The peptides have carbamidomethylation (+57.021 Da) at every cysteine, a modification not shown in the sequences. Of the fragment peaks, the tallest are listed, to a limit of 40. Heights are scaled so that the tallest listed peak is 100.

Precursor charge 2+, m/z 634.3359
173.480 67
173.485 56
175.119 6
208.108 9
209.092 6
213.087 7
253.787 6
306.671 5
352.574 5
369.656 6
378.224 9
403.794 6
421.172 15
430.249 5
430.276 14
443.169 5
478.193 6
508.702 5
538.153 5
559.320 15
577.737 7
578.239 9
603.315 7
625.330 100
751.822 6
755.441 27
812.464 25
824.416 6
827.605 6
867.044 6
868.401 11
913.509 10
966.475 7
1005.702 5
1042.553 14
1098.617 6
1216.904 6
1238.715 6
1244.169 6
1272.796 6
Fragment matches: y1 +R (175.119), y4 +AAL (430.276), y5 +E (559.320), y7 +PV (755.441), y7++ (378.224), y8 +G (812.464), y9 +T (913.509), y10 +E (1042.553), b2-H2O (208.108), b2-NH3 (209.092), prec-H2O++ (625.330)
Best candidate: QPETGPVEAALR
Assignment confidence: 99%
Alternatives: nothing close
Modified residues: none
Elemental formula: C54H90N16O19
Monoisotopic mass: 1266.6568 Da
Error: +0.3 ppm
Share of listed intensity explained: 44%
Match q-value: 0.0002
Protein: Uncharacterized protein (CHLRE_12g547150v5, A0A2K3D6H0)
Taxon: Chlamydomonas reinhardtii

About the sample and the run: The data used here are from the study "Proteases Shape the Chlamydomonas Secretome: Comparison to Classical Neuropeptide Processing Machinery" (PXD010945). Organism(s): Chlamydomonas reinhardtii. Soluble mating secretome separated by SDS-PAGE, gel slices in-gel digested with trypsin; nanoUPLC C18 reversed-phase, 3-35% acetonitrile gradient, Orbitrap Fusion DDA; Mascot search. Sample conditions: material: soluble secretome of mating gametes; extract: SDS-PAGE gel slice, tryptic digest. The proteins underwent trypsin digestion. Peptides were fragmented with HCD and the spectra were recorded on Orbitrap Fusion.